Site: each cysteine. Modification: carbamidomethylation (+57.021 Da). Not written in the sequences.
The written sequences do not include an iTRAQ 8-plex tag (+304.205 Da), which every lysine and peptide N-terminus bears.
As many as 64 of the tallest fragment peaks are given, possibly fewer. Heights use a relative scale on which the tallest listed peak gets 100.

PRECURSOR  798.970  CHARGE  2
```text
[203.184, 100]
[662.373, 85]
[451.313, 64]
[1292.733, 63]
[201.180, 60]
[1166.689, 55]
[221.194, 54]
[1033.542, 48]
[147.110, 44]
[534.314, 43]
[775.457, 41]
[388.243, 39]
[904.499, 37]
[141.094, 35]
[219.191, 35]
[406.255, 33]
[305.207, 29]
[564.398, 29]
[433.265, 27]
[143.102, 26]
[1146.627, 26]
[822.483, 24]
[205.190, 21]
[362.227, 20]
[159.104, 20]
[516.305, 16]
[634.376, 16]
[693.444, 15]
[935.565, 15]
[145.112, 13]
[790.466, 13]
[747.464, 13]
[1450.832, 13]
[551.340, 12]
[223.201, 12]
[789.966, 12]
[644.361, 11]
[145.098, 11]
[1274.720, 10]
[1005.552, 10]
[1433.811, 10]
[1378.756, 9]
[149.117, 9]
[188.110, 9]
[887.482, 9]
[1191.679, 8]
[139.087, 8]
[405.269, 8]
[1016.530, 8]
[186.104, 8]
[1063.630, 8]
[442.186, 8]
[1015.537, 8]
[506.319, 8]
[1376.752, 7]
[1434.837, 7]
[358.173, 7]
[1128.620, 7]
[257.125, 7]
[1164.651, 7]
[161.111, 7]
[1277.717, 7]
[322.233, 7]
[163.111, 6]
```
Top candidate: TQQIEELK
Chance of being right: 50%
Runners-up: TQQLEELK (confidence 50%)
I/L variants: identical fragment masses.
Explained peaks under the best match: 257.125 is int(QQ), 406.255 is b1, 451.313 is y1, 506.319 is a2, 516.305 is b2-H2O, 534.314 is b2, 564.398 is y2, 634.376 is a3, 644.361 is b3-H2O, 662.373 is b3, 693.444 is y3, 747.464 is a4, 775.457 is b4, 789.966 is parent-H2O^2+, 790.466 is parent-H2O^2+ iso1, 822.483 is y4, 887.482 is b5-NH3, 904.499 is b5, 935.565 is y5, 1005.552 is a6, 1015.537 is b6-H2O, 1033.542 is b6, 1063.630 is y6, 1128.620 is b7-H2O, 1146.627 is b7, 1191.679 is y7

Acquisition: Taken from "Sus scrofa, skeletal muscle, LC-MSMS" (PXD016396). Derived from Sus scrofa domesticus. Recorded for this sample: run type: fraction series; strain: Duroc x Landrace x Large White crossbred; material: longissimus dorsi skeletal muscle; multiplexed diets: control (1.31% lysine), lysine deficiency (0.83% lysine), lysine rescue, pooled reference; fraction: 8. Proteolysis: trypsin. Which instrument and fragmentation? Orbitrap Fusion and HCD.